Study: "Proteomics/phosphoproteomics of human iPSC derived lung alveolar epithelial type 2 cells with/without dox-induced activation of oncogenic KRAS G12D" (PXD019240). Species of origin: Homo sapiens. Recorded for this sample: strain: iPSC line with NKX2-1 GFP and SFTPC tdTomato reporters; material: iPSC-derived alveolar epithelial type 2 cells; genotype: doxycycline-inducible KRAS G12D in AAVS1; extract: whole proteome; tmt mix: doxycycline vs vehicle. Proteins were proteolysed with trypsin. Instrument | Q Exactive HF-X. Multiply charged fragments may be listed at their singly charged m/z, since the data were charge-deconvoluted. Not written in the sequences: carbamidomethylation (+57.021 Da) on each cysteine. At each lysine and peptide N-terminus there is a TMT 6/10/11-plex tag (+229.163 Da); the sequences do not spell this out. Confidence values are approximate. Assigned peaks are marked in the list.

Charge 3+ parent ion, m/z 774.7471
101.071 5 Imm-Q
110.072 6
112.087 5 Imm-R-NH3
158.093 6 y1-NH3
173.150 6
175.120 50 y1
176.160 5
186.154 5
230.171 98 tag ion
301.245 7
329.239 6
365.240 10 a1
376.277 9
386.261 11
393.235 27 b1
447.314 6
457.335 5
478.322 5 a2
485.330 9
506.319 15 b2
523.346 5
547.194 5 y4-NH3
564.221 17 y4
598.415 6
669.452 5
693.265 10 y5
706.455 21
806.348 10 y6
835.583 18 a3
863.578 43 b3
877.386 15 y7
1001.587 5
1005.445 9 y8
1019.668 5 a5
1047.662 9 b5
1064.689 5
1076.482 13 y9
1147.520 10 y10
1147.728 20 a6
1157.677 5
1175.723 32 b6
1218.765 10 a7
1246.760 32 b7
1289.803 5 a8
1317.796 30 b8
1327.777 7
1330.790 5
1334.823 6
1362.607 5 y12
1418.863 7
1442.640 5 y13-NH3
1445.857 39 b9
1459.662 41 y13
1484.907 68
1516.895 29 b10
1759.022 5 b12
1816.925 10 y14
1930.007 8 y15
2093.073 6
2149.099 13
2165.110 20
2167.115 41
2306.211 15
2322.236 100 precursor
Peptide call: YLKPSQAAQAIENCDR
Assignment confidence: 0.99
Also possible: none found
Modifications: only the fixed ones | Precursor mass error: -0.4 ppm | Explained intensity: 71% | Bond coverage: 13 of 15 | From protein: RNA-binding protein 45 (RBM45, Q8IUH3) | Residues: 168-183 | Taxon: Homo sapiens | Measured neutral mass: 2321.219 Da | Order not fixed by the main ion series: N13-D15